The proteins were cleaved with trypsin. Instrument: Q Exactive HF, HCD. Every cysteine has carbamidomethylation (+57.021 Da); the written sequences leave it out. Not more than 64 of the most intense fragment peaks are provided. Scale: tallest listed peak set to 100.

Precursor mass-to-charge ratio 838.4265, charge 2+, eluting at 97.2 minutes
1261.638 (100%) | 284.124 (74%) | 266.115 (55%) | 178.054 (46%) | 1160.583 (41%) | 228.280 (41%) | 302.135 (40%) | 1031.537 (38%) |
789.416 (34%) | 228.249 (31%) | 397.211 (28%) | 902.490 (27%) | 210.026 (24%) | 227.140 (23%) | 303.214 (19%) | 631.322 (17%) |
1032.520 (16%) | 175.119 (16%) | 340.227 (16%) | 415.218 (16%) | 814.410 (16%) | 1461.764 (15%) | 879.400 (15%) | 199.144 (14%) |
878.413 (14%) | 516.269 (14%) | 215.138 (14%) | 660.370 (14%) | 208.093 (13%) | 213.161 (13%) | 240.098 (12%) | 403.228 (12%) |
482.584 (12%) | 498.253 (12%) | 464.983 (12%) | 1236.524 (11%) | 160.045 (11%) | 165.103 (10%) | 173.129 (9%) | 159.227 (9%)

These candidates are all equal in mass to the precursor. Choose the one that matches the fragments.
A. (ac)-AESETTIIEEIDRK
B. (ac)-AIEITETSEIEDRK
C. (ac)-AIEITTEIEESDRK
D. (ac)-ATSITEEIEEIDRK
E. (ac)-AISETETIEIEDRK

D, sequence (ac)-ATSITEEIEEIDRK. Ion matches (b and y): 4 for A, 4 for B, 2 for C, 12 for D and 5 for E.

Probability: 99%
Annotation: y2 (303.214), y5 (660.370), y6 (789.416), y7 (902.490), y8 (1031.537), y9 (1160.583), y10 (1261.638), y10^2+ (631.322), y12 (1461.764), b3 (302.135), b4 (415.218), b5 (516.269), b3-H2O (284.124), b4-H2O (397.211), b5-H2O (498.253), internal IT (215.138)